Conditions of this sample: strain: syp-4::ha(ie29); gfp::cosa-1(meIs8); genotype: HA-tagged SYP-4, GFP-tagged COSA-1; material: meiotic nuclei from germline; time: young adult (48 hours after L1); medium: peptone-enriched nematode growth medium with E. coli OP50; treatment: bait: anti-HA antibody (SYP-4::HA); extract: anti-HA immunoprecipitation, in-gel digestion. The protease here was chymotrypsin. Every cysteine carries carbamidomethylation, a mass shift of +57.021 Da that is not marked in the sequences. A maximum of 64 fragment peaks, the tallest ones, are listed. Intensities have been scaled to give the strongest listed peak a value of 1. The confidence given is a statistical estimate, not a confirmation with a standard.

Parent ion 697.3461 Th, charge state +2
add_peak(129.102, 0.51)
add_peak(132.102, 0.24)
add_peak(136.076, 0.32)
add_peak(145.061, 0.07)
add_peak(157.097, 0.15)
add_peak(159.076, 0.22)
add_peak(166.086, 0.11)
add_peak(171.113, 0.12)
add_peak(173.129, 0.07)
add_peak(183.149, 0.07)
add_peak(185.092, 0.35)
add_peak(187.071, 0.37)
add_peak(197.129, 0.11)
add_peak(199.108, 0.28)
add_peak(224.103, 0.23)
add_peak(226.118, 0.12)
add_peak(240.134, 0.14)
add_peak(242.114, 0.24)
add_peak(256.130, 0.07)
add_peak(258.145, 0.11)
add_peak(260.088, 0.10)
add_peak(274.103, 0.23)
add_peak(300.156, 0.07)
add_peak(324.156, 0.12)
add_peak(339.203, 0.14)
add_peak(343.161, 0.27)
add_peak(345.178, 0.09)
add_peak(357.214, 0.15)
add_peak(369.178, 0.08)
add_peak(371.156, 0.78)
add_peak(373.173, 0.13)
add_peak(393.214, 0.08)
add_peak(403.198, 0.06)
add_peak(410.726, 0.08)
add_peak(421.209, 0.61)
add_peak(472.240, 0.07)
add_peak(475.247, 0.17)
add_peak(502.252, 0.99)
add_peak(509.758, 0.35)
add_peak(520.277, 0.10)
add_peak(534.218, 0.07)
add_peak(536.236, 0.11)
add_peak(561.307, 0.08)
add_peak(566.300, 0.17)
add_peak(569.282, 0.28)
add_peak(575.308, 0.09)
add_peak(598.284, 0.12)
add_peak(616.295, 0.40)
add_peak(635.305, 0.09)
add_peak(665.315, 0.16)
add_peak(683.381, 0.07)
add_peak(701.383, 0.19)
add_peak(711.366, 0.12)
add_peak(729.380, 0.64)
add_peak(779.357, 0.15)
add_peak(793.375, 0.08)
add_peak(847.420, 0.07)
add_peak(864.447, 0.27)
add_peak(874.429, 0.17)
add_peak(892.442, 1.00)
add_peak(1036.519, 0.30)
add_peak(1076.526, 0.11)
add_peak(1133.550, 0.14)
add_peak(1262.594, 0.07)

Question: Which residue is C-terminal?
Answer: It is leucine or isoleucine (L/I).

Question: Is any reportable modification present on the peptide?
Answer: No, there is none to report.

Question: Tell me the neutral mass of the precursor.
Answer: The m/z less the proton mass (1.00728), all multiplied by 2, is 1392.678 Da.

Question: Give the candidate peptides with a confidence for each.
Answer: KEVSGDIYPSGEL
Confidence: 0.99

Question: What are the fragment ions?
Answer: [(132.102, "y1"), (136.076, "Y immonium"), (224.103, "internal PSG-18"), (240.134, "b2-18"), (242.114, "internal PSG"), (258.145, "b2"), (260.088, "internal SGD"), (274.103, "internal SGE"), (300.156, "y3-18"), (339.203, "b3-18"), (357.214, "b3"), (371.156, "internal PSGE"), (373.173, "internal EVSG"), (502.252, "y5"), (598.284, "b6-18"), (616.295, "b6"), (665.315, "y6"), (701.383, "a7"), (711.366, "b7-18"), (729.380, "b7"), (864.447, "a8"), (874.429, "b8-18"), (892.442, "b8"), (1076.526, "b10"), (1133.550, "b11"), (1262.594, "b12")]